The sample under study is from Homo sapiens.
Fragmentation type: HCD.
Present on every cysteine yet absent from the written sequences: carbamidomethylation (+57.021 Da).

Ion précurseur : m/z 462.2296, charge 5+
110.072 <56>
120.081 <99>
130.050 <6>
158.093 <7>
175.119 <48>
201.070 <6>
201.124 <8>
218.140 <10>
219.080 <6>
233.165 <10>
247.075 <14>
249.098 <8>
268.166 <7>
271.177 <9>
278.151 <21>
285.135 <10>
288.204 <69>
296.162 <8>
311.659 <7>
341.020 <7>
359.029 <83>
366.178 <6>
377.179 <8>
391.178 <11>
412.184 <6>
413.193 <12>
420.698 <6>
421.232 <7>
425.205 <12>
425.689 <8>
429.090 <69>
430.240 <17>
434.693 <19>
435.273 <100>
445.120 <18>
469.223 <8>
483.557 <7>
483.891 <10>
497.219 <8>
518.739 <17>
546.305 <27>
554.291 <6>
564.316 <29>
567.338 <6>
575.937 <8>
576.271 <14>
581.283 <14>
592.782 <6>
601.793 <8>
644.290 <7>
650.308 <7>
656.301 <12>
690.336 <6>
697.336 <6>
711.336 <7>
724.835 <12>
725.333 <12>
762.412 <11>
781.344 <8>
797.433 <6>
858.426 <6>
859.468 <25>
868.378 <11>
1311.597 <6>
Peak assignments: 175.119 y1, 288.204 y2, 435.273 y3, 218.140 y3 2+, 564.316 y4, 762.412 y6, 859.468 y7, 430.240 y7 2+, 247.075 b2, 497.219 b4, 644.290 b5, 781.344 b6, 391.178 b6 2+, 868.378 b7, 434.693 b7 2+, 518.739 b9 2+, 1311.597 b11, 656.301 b11 2+, 724.835 b12 2+, 483.557 b12 3+, 158.093 y1-NH3, 271.177 y2-NH3, 546.305 y4-H2O, 421.232 y7-H2O 2+, 425.689 b7-H2O 2+, 219.080 a2, 469.223 a4, 278.151 internal PPT-H2O, 285.135 internal HF, 296.162 internal PPT, 366.178 internal DIH, 413.193 internal FQH, 425.205 internal PPTE, 581.283 internal PAFQH, 110.072 imm H, 120.081 imm F, 483.891 b12 3+ iso1, 725.333 b12 2+ iso1
Proposed peptide: MDIHFHSPAFQHPPTEFIR, probability 99%
Mods: none | Calculated mass: 2306.1055 Da | Mass error: +2.7 ppm | Matched intensity: 70% | Cleavages seen: 13 of 18 | Protein's organism: Homo sapiens | Observed mass: 2306.112 Da | Order not shown by the fragments: M1-D2, I3-H4, P8-A9, F10-Q11, P14-T15